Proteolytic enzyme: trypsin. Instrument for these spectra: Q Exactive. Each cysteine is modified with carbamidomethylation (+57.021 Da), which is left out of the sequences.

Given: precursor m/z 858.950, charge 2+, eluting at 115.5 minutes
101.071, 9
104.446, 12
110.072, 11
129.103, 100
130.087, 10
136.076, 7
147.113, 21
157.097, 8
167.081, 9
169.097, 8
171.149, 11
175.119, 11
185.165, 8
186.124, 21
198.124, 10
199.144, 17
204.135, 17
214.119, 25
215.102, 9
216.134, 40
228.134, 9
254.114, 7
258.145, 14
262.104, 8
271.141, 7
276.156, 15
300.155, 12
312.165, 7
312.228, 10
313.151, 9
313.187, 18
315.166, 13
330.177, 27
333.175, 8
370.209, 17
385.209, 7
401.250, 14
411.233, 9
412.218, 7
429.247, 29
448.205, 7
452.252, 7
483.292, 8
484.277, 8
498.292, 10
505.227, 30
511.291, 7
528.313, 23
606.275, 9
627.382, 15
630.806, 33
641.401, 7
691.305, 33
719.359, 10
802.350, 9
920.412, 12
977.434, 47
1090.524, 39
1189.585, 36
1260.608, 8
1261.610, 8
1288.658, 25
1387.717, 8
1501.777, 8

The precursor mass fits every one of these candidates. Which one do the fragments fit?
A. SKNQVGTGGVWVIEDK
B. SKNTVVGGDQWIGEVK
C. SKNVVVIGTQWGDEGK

Candidate C. Looking at matched b and y ions, we get 5 for A, 5 for B and 18 for C.

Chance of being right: 0.99
Ions assigned: y1+ 147.113, y2+ 204.135, y3+ 333.175, y4+ 448.205, y5+ 505.227, y6+ 691.305, y8+ 920.412, y9+ 977.434, y10+ 1090.524, y11+ 1189.585, y12+ 1288.658, y13+ 1387.717, y14+ 1501.777, b2+ 216.134, b3+ 330.177, b4+ 429.247, b5+ 528.313, b6+ 627.382, y1-H2O+ 129.103, y1-NH3+ 130.087, y2-H2O+ 186.124, y3-H2O+ 315.166, b2-H2O+ 198.124, b3-H2O+ 312.165, b3-NH3+ 313.151, b4-H2O+ 411.233, b4-NH3+ 412.218, b5-NH3+ 511.291, a4+ 401.250, int. VV-CO 171.149, int. VV 199.144, int. NV 214.119, int. VVI 312.228, int. NVV 313.187, Imm-Q 101.071